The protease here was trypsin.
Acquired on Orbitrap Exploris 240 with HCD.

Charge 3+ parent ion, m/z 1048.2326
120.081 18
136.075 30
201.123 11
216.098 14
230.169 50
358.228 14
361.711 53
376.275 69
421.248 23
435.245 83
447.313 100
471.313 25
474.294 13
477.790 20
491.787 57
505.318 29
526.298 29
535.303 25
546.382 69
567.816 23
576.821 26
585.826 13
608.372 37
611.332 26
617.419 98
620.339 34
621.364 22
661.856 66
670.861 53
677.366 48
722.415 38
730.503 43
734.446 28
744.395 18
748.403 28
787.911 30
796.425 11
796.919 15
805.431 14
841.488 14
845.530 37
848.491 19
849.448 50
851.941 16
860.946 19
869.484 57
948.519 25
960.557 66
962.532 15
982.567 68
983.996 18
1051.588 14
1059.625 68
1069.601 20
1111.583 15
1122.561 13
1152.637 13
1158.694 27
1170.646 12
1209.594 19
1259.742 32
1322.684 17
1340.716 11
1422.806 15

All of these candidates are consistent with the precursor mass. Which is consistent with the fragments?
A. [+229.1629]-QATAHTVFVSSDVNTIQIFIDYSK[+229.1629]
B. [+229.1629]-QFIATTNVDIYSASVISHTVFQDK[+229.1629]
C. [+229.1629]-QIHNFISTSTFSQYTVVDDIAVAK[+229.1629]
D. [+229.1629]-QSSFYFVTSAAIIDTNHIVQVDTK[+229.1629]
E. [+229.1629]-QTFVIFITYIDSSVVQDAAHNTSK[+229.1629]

Answer: C, [+229.1629]-QIHNFISTSTFSQYTVVDDIAVAK[+229.1629].

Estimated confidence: confident
Assignments: 120.081 is imm. F; 136.075 is imm. Y; 201.123 is internal-IS; 216.098 is internal-SQ; 230.169 is intact tag; 358.228 is b1; 361.711 is b4++; 376.275 is y1; 435.245 is b5++; 447.313 is y2; 471.313 is b2; 491.787 is b6++; 526.298 is b7-H2O++; 535.303 is b7++; 546.382 is y3; 576.821 is b8-H2O++; 585.826 is b8++; 608.372 is b3; 617.419 is y4; 620.339 is b9-H2O++; 621.364 is y10-H2O++; 670.861 is b10-H2O++; 722.415 is b4; 730.503 is y5; 744.395 is b11-H2O++; 787.911 is b12-H2O++; 796.919 is b12++; 841.488 is a5; 845.530 is y6; 851.941 is b13-H2O++; 860.946 is b13++; 869.484 is b5; 960.557 is y7; 982.567 is b6; 983.996 is b15-H2O++; 1051.588 is b7-H2O; 1059.625 is y8; 1069.601 is b7; 1152.637 is b8-H2O; 1158.694 is y9; 1170.646 is b8; 1259.742 is y10; 1340.716 is b10-H2O; 1422.806 is y11
Further peaks fit a co-eluting peptide: [+229.1629]-IMFINNC[+57.0215]SLTDDSEYYVTAGDEK[+229.1629] (3+, m/z 1048.50): 474.294 is b2; 505.318 is y2; 677.366 is y4; 734.446 is b4; 748.403 is y5; 848.491 is b5; 849.448 is y6; 948.519 is y7; 962.532 is b6; 1111.583 is y8; 1122.561 is b7; 1209.594 is b8; 1322.684 is b9